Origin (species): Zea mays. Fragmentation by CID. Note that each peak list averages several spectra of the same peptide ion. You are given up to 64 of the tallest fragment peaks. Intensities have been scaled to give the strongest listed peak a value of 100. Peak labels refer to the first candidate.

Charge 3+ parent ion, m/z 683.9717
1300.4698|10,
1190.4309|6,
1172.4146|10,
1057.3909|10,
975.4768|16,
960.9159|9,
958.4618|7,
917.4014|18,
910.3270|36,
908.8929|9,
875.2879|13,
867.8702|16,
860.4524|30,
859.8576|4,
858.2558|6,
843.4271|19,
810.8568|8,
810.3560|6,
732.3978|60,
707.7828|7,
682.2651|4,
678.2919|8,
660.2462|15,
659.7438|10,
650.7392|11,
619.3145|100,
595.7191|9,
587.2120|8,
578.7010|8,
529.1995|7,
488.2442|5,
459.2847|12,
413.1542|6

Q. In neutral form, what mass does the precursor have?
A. Evaluating 3 × (m/z − 1.00728) gives 2048.893 Da.

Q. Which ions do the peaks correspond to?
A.
mz,ion
459.2847,y4
488.2442,y8^2
529.1995,b9-H2O^2
595.7191,b10^2
619.3145,y5
650.7392,b11-H2O^2
659.7438,b11^2
660.2462,b11^2 M+1
678.2919,p-NH3^3
732.3978,y6
810.3560,y13^2
810.8568,y13^2 M+1
843.4271,y7-NH3
860.4524,y7
867.8702,y14^2
908.8929,y15-NH3^2
910.3270,b8-H2O
917.4014,y15^2
960.9159,y16^2
975.4768,y8
1057.3909,b9-H2O
1172.4146,b10-H2O
1190.4309,b10
1300.4698,b11-H2O

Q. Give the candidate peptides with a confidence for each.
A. ESVDMHDNFDQIC[Carbamidomethyl]LAQK, very high

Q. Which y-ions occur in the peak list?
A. y4, y5, y6, y7, y8, y13, y14, y15 and y16.

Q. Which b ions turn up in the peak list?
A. b10 and b11.

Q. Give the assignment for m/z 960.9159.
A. The peak at m/z 960.9159 comes from y16^2, that is, the last 16 residues (SVDMHDNFDQICLAQK), charge 2+.

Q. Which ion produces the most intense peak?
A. m/z 619.3145 is identified as y5, representing the last 5 residues (CLAQK), charge 1+.